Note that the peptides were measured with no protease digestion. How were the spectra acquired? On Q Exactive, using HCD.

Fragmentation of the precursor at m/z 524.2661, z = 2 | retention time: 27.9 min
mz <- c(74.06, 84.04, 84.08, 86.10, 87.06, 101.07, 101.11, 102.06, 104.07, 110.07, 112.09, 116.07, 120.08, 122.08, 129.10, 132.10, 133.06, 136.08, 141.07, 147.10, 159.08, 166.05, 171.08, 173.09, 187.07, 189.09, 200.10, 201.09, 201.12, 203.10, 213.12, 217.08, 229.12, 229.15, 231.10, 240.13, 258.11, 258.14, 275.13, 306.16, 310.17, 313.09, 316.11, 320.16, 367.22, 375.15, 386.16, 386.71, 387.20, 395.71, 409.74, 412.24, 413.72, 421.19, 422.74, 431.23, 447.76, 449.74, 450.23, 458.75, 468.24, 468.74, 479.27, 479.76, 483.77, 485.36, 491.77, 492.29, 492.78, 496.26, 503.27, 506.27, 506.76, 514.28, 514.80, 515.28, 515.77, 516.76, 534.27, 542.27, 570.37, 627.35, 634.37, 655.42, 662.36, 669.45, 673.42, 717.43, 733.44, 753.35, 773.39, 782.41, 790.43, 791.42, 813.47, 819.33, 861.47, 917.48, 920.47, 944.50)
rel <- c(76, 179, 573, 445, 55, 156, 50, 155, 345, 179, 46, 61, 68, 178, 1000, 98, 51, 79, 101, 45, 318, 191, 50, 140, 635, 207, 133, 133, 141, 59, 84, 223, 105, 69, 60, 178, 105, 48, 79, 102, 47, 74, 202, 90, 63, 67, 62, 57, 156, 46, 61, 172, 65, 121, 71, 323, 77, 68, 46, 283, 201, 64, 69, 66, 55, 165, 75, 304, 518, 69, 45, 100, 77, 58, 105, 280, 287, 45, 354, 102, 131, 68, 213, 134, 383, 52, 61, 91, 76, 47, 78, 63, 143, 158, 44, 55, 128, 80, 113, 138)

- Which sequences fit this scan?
  #1 GEAQKIDRM (99%)

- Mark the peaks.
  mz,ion
84.04,E-18 immonium
84.08,K-17 immonium
86.10,L/I immonium
101.07,Q immonium
101.11,K immonium
102.06,E immonium
112.09,R-17 immonium
159.08,a2
187.07,b2
258.11,b3
306.16,y2
386.16,b4
386.71,y6-18^2
387.20,y6-17^2
395.71,y6^2
421.19,y3
431.23,y7^2
449.74,b8^2
496.26,b5-18
534.27,y4
627.35,b6
662.36,y5
773.39,y6-17
790.43,y6
861.47,y7

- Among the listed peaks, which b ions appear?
  b2, b3, b4, b6 and b8.

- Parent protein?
  Cytohesin-1 (CYTH1, Q15438), residues 156 to 164; number of other genes with the same peptide: 3.

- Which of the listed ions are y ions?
  y2, y3, y4, y5, y6 and y7.